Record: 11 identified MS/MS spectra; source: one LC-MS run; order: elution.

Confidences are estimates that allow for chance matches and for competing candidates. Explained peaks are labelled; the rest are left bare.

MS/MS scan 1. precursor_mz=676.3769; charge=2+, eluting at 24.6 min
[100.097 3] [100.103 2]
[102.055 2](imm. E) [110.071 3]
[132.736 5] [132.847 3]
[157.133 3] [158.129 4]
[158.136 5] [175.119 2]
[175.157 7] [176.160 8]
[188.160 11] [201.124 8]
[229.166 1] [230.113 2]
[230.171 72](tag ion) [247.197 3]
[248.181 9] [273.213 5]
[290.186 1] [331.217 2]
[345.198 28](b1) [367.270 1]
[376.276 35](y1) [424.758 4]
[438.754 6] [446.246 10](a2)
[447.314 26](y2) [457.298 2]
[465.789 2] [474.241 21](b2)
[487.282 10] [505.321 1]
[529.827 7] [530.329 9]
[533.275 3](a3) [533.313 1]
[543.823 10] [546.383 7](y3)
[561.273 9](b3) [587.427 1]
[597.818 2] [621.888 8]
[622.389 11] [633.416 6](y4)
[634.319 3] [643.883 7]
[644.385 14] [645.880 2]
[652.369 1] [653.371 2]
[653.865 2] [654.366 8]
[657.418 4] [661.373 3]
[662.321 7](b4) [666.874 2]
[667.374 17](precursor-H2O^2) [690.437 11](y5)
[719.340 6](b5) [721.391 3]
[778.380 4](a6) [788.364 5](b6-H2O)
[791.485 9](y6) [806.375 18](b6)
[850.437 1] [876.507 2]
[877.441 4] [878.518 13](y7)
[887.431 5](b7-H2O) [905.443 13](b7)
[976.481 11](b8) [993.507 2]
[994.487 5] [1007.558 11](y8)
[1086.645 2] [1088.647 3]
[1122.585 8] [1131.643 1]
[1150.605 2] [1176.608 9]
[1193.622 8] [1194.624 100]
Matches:
1. [TMT6plex]-DESTGSVAK[TMT6plex] - 0.99
Formula: C51[13C]8H100N12[15N]2O21
Monoisotopic mass: 1350.7397 Da
Protein's organism: Oreochromis niloticus

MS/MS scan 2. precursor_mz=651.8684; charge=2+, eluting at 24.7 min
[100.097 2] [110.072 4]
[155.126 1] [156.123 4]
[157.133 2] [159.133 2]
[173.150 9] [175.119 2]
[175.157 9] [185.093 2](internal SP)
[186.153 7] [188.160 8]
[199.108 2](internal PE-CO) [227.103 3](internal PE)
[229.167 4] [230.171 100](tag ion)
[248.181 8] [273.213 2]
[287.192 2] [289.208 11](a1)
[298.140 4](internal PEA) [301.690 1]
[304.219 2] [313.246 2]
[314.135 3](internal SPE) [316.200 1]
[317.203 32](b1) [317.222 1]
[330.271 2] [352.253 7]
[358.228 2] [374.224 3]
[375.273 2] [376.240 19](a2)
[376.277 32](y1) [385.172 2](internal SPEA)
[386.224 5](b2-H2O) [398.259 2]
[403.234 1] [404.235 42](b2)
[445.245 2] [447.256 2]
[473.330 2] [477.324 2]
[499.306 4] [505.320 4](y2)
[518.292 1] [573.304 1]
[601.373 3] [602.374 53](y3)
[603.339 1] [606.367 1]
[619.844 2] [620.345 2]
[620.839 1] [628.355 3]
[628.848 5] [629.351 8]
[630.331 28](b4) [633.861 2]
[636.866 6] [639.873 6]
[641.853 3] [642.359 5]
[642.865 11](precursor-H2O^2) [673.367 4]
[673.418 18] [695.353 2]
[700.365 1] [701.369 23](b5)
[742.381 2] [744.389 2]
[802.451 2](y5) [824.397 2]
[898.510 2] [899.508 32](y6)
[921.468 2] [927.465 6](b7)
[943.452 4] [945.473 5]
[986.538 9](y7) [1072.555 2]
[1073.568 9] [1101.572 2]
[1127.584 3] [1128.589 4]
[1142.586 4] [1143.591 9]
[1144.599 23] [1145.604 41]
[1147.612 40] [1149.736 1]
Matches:
1. [TMT6plex]-SSPEAPEK[TMT6plex] - 0.99
Formula: C51[13C]8H97N11[15N]2O19
Monoisotopic mass: 1301.7233 Da
Protein's organism: Oreochromis niloticus

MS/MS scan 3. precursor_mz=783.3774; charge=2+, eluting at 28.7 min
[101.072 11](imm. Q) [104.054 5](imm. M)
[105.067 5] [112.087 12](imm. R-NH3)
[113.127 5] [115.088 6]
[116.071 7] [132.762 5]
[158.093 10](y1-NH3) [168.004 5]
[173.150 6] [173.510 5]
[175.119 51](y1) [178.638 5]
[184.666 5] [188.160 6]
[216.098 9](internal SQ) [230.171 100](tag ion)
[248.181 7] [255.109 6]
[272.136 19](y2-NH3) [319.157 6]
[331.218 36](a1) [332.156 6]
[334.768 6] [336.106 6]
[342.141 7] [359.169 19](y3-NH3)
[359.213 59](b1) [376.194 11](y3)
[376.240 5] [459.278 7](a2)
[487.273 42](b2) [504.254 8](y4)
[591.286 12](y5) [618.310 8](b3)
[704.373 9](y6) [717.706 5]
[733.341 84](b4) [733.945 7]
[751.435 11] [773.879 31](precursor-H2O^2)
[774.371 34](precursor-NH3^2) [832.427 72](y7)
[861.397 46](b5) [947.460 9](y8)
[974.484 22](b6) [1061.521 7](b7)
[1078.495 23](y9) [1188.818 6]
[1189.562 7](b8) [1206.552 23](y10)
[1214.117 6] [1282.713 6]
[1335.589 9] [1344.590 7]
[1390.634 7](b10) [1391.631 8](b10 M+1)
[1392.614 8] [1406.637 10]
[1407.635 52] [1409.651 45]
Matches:
1. [TMT6plex]-EQMDQISQSNR selected as M+1 - 0.90
Formula: C59[13C]4H106N19[15N]O24S
Monoisotopic mass: 1563.7514 Da
Protein's organism: Oreochromis niloticus

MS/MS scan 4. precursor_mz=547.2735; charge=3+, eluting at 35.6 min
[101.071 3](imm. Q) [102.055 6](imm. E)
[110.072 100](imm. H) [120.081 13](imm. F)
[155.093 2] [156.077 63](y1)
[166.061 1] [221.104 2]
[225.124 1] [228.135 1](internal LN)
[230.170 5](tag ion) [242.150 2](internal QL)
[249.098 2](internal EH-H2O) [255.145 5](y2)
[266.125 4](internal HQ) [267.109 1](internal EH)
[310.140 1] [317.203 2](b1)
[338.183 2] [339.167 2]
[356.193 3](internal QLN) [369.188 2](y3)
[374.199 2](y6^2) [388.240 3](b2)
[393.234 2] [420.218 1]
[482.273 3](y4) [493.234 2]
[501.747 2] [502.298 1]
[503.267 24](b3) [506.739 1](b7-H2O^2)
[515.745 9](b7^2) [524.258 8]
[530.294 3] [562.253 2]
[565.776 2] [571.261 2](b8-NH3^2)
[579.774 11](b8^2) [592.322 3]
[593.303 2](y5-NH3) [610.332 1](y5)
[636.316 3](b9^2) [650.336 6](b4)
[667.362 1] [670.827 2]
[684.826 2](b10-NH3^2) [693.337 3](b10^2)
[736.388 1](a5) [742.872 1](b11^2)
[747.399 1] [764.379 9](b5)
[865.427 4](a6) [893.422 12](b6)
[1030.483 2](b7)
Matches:
1. [TMT6plex]-SADFNEHQLNVH - 0.99
Formula: C68[13C]4H107N20[15N]O23
Monoisotopic mass: 1638.7953 Da
Protein's organism: Oreochromis niloticus

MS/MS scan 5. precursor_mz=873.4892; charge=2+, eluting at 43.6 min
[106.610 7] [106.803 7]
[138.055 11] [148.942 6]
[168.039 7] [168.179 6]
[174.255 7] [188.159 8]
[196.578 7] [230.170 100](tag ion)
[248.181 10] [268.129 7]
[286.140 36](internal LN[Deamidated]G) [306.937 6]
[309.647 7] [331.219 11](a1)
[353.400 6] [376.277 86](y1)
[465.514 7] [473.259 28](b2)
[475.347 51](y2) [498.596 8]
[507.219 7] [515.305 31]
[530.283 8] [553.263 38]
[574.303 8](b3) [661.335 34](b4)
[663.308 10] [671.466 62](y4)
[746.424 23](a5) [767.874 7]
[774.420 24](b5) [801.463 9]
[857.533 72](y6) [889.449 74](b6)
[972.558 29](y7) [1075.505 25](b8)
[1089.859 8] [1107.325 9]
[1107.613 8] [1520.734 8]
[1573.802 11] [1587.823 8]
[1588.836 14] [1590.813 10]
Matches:
1. [TMT6plex]-ENTSLN[Deamidated]GEPVVK[TMT6plex] - 0.99
Formula: C70[13C]8H130N16[15N]2O26
Monoisotopic mass: 1744.9613 Da
Protein's organism: Oreochromis niloticus

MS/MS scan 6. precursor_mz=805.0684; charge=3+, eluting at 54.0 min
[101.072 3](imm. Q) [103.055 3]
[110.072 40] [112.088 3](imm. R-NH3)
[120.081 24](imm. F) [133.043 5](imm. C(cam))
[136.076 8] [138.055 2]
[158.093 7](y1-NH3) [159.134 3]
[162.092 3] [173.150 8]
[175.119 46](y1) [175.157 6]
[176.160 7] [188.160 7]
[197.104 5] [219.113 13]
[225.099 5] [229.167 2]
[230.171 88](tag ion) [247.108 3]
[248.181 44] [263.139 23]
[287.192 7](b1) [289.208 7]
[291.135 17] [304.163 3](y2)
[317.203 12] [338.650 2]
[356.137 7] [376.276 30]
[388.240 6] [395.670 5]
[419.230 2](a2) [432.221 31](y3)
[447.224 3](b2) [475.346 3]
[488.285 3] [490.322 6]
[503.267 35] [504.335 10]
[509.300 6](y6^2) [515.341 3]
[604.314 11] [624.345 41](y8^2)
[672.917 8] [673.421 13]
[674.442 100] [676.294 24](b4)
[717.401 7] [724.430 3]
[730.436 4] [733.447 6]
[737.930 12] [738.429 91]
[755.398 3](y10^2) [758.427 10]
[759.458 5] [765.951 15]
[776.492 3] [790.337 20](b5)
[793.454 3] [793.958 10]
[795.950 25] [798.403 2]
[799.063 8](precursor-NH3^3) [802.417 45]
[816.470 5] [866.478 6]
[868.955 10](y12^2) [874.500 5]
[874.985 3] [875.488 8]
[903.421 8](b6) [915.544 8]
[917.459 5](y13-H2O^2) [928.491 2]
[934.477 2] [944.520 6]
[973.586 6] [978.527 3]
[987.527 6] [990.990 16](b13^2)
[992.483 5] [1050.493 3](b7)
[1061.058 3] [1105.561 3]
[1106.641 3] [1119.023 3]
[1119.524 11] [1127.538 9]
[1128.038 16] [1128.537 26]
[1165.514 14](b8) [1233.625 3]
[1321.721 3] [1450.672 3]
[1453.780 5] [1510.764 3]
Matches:
1. [TMT6plex]-GC[Carbamidomethyl]NDNIFDTELK[TMT6plex]DQER selected as M+1 - 0.99
Formula: C95[13C]8H164N26[15N]2O36S
Monoisotopic mass: 2411.1793 Da
Protein's organism: Oreochromis niloticus

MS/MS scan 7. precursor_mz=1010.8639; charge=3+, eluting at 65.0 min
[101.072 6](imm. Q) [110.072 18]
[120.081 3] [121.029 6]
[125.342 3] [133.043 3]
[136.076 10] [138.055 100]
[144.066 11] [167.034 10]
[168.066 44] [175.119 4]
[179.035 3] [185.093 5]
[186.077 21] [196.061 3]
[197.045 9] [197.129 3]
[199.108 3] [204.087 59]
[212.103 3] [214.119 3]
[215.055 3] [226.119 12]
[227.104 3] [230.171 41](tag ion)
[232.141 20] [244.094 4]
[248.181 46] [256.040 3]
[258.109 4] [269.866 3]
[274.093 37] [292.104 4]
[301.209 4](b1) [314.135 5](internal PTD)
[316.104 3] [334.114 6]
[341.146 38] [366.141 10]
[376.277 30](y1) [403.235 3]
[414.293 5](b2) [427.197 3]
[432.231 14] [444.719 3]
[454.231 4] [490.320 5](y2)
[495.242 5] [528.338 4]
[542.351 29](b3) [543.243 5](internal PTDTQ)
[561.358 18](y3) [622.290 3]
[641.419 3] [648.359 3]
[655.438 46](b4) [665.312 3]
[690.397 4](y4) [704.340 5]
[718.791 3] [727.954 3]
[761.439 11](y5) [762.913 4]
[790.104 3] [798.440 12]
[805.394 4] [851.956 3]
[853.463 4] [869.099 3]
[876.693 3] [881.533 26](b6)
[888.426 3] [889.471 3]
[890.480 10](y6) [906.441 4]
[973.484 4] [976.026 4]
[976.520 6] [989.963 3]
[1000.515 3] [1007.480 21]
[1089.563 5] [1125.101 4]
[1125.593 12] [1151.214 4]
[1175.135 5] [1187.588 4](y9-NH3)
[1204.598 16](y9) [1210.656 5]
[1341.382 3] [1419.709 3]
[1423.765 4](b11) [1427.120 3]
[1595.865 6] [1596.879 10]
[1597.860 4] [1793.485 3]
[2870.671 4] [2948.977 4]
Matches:
1. [TMT6plex]-ALQIPEPTDTQTSTIN[Deamidated]AQEAEANK[TMT6plex] selected as M+1 - 0.90
Formula: C123[13C]8H215N31[15N]2O48
Monoisotopic mass: 3028.5606 Da
Protein's organism: Oreochromis niloticus

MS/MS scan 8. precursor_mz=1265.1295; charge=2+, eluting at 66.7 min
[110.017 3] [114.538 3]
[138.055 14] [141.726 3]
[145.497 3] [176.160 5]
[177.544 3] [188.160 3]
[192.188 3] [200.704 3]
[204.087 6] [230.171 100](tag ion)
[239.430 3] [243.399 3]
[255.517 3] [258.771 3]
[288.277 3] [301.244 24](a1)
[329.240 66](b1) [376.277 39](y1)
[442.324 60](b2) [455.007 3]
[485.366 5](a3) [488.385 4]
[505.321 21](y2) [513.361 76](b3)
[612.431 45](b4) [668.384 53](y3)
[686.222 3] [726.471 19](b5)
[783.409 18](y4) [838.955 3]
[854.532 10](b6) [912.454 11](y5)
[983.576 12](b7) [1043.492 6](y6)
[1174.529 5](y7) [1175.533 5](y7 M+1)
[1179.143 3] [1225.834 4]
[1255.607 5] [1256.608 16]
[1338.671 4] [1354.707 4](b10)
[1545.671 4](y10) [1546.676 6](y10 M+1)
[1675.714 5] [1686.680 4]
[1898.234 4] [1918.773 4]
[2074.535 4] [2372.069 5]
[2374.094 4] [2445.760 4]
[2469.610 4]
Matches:
1. [TMT6plex]-VLAVNQENEQMMEDYEK[TMT6plex] selected as M+1 - 0.98
Formula: C102[13C]8H176N24[15N]2O37S2
Monoisotopic mass: 2527.2340 Da
Protein's organism: Oreochromis niloticus

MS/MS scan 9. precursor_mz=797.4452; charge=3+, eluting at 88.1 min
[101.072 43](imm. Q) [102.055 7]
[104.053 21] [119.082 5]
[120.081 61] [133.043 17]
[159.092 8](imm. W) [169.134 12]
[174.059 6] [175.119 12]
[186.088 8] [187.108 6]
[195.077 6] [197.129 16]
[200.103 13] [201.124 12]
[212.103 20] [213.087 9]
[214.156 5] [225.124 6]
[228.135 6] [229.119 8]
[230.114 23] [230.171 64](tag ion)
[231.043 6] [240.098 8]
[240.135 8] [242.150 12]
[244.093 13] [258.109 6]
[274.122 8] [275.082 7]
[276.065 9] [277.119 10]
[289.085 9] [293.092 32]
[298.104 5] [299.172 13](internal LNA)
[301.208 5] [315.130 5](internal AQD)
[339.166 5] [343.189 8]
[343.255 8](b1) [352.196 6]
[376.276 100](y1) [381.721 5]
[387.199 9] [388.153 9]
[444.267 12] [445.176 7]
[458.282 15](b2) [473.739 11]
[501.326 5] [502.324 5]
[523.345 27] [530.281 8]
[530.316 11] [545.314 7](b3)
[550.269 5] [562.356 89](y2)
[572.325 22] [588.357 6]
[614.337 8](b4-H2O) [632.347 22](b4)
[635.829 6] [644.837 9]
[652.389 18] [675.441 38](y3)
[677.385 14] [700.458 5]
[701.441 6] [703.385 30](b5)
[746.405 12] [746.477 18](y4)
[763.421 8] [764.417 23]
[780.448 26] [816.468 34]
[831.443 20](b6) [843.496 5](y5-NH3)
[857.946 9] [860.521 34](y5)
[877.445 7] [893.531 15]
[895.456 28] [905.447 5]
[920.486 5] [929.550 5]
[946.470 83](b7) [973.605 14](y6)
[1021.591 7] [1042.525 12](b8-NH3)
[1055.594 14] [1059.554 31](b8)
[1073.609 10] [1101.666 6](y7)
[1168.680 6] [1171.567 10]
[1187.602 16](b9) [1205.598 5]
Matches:
1. [TMT6plex]-LDSSAQDLQTQLNALWK[TMT6plex] selected as M+1 - 0.99
Formula: C100[13C]8H175N25[15N]2O33
Monoisotopic mass: 2388.3055 Da
Protein's organism: Oreochromis niloticus

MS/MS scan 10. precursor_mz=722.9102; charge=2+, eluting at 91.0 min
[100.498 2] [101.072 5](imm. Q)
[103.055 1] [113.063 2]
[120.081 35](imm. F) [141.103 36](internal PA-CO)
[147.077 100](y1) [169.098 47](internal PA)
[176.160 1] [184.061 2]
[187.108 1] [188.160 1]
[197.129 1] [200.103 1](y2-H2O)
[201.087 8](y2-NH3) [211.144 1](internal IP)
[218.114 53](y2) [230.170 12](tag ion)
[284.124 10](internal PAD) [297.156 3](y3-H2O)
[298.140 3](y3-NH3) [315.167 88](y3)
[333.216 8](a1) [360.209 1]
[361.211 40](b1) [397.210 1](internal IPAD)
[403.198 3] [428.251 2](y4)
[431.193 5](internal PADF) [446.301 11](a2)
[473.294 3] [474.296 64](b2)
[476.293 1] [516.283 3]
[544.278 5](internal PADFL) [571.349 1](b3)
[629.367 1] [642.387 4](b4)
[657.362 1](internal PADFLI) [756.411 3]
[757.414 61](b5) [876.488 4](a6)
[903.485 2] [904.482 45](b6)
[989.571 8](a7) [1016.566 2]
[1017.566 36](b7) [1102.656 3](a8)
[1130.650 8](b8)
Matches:
1. [TMT6plex]-MIPADFLIPAQ - 0.99
Formula: C65[13C]4H110N13[15N]O17S
Monoisotopic mass: 1443.7999 Da
Protein's organism: Oreochromis niloticus

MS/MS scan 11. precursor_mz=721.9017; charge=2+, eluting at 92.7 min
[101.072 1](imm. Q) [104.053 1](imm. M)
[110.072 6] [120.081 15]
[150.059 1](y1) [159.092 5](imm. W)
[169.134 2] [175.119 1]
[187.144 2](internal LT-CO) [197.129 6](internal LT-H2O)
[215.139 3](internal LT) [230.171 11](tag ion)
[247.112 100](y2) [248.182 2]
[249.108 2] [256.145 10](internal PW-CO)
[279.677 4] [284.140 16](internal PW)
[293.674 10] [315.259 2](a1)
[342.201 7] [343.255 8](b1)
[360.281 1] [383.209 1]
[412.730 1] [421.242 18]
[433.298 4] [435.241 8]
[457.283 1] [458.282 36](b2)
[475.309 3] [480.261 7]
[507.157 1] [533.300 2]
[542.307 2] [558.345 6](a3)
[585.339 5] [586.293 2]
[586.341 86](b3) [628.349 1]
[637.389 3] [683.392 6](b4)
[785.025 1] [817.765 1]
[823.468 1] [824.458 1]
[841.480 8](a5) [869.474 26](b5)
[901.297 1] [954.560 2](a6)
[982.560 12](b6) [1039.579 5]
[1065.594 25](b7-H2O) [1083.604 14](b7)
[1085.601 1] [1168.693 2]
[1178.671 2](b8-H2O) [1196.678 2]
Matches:
1. [TMT6plex]-LDQPWLTIPM - 0.99
Formula: C65[13C]4H108N13[15N]O17S
Monoisotopic mass: 1441.7842 Da

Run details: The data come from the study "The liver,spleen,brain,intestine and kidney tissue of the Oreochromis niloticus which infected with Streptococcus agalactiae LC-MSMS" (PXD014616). The origin of the sample is Oreochromis niloticus niloticus. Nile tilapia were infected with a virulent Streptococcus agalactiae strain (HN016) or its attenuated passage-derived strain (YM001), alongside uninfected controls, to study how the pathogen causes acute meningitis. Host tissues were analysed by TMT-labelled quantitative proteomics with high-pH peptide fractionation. Tissue lysis in urea/SDS, reduction, alkylation, trypsin digestion, TMT labelling, pooling, high-pH reversed-phase fractionation, then nanoLC C18 with Q Exactive MS/MS (m/z 350-1300). Experimental condition: fraction: 5. Enzyme used for proteolysis: trypsin. Measured on Q Exactive (HCD).